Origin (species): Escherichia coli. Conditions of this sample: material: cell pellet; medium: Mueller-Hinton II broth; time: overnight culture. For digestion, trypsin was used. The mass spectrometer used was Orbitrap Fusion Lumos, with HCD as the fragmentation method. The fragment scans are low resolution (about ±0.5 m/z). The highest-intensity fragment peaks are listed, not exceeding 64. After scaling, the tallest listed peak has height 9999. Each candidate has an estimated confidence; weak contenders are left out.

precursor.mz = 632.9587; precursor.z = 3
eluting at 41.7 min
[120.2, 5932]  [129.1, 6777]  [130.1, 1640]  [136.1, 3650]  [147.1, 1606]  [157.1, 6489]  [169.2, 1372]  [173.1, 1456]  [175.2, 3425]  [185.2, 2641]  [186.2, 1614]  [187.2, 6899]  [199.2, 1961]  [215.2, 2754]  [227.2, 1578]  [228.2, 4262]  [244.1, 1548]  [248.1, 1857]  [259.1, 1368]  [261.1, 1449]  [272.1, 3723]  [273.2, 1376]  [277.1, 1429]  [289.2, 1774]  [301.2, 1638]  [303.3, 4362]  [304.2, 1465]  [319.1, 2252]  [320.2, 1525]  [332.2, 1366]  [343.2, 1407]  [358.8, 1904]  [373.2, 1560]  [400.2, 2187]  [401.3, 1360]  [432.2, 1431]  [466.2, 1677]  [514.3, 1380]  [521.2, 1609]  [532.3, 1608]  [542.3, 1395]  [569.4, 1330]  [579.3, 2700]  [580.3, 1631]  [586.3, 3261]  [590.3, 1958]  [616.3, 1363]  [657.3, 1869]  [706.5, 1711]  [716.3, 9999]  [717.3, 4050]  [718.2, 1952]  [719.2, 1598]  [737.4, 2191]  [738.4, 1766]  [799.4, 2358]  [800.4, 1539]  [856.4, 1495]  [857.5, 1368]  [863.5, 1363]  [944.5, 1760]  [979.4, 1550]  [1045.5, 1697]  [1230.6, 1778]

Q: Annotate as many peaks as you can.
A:
imm(F)	120.2
y1-H2O	157.1
y1	175.2
b2	248.1
y2-NH3	272.1
y2	289.2
b3	319.1
y6++	358.8
y3-H2O	400.2
y7++	432.2
b4	466.2
y4	532.3
b5	579.3
y6	716.3
y6 M+1	717.3
y7	863.5
y8-H2O	944.5

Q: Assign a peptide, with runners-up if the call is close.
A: SC(cam)AFLIADGVM(ox)PSNENR
ID confidence: 99%

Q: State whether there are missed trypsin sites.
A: No missed sites.

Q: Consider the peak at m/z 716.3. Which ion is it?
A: The annotation at m/z 716.3 is y6, which stands for the last 6 residues (PSNENR), charge 1+.

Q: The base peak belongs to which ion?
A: mz=716.3; ion=y6; description=the last 6 residues (PSNENR), charge 1+